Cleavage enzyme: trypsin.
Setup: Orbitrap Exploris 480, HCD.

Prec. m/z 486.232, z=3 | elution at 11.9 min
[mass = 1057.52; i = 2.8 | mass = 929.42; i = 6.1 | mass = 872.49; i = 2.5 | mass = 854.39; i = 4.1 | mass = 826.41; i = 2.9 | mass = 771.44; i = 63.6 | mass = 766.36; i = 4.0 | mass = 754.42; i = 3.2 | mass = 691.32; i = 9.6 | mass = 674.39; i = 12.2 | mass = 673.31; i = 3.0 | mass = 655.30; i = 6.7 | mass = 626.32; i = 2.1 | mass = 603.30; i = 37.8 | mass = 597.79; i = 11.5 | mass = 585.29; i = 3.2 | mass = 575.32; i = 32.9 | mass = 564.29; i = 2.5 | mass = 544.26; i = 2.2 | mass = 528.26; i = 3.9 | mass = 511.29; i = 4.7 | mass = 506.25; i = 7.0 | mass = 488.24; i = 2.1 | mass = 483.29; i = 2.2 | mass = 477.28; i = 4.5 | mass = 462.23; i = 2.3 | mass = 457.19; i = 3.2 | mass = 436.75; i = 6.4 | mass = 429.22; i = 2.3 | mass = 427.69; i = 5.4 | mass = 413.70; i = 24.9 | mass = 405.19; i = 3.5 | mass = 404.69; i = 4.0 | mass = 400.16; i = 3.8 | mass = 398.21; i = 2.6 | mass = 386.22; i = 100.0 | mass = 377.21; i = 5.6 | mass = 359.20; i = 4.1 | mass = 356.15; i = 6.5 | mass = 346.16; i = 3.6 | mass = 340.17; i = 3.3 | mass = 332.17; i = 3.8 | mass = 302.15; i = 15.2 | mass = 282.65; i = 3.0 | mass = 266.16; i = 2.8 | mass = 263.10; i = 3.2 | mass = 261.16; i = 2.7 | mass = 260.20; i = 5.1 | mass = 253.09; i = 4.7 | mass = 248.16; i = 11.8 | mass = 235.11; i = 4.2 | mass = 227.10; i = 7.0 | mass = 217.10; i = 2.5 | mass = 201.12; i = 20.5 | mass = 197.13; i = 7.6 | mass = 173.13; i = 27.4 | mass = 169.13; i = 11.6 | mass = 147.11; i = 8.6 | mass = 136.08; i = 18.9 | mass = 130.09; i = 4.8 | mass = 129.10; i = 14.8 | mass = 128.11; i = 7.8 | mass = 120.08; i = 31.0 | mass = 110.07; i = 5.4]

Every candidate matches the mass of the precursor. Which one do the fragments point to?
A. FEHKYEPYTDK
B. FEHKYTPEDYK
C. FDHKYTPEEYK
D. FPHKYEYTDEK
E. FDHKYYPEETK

E (FDHKYYPEETK). Matched b and y fragment ions: 2 for A, 2 for B, 11 for C, 2 for D and 18 for E.

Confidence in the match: 0.99
Peak assignments:
| m/z | ion |
|---|---|
| 110.07 | imm(H) |
| 120.08 | imm(F) |
| 129.10 | y1-H2O |
| 130.09 | y1-NH3 |
| 136.08 | imm(Y) |
| 147.11 | y1 |
| 235.11 | a2 |
| 248.16 | y2 |
| 263.10 | b2 |
| 302.15 | y5++ |
| 346.16 | b5++ |
| 356.15 | internal PEE |
| 359.20 | y3-H2O |
| 377.21 | y3 |
| 400.16 | b3 |
| 427.69 | b6++ |
| 429.22 | internal HKY |
| 457.19 | internal PEET |
| 488.24 | y4-H2O |
| 506.25 | y4 |
| 528.26 | b4 |
| 544.26 | internal DHKY |
| 585.29 | y5-H2O |
| 597.79 | y9++ |
| 603.30 | y5 |
| 655.30 | y10++ |
| 673.31 | b5-H2O |
| 691.32 | b5 |
| 766.36 | y6 |
| 854.39 | b6 |
| 929.42 | y7 |
| 1057.52 | y8 |
Probable second peptide in the scan: VTPVSNLNK/2 at m/z 486.28, with b2 201.12, y2 261.16, y5 575.32, y6 674.39, y7 771.44, y8 872.49